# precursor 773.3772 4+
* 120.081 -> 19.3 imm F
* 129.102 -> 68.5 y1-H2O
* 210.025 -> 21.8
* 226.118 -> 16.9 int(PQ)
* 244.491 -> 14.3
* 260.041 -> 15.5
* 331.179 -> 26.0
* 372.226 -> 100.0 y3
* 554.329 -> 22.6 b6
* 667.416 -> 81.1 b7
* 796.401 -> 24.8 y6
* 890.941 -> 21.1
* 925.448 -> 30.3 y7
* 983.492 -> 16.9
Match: LKGSPAIPGDKDEDGLADEGTVEFNYPQK
Estimated probability: 0.60
Not ruled out: another sequence or form [0.40]
Neutral mass: 3089.480 Da

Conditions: Species of origin: Arabidopsis thaliana. Recorded for this sample: material: seedlings; genotype: expressing LTi6b-GFP; treatment: control bait LTi6b-GFP; time: 10 days old; extract: GFP-Trap immunoprecipitation, on-bead trypsin digest. Protease used: trypsin. Which instrument and fragmentation? Q Exactive and HCD.